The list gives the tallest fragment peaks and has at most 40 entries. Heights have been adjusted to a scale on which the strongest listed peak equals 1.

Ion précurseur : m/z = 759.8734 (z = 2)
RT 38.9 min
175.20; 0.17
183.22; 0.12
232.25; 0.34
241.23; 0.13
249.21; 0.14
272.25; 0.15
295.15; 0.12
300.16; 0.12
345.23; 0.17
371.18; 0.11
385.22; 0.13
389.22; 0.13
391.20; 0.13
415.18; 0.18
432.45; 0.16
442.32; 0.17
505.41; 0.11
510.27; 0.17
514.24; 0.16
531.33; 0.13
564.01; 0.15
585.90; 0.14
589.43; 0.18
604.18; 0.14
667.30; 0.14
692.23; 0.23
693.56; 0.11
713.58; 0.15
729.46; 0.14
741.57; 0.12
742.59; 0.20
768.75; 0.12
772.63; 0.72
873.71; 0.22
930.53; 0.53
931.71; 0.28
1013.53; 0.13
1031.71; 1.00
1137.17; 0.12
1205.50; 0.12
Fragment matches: y1 (175.20), y2 (232.25), y5 (505.41), y6 (604.18), y8 (772.63), y9 (873.71), y10 (930.53), y11 (1031.71), b4 (389.22), b6 (589.43), y11-H2O (1013.53), b4-H2O (371.18), b8-H2O (729.46), y10+i (931.71)
Suggested sequence: ATTDVTGTPAVSADGR
Certainty: 0.99
Competing matches: none
Modifications: none
Chemical formula: C61H103N19O26
Backbone bonds with an ion: 9 of 15
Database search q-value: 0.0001
Source protein: DUF4403 family protein (DR_2599, Q9RR95)
Location: 352-367

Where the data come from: The sample was taken from Deinococcus radiodurans R1 = ATCC 13939 = DSM 20539. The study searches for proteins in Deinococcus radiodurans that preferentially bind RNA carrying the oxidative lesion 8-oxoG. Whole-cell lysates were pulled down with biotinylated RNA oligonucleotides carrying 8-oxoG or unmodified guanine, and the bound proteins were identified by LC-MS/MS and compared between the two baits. Protease used: trypsin. The method of fragmentation was HCD. The fragment scans are low resolution (about ±0.5 m/z).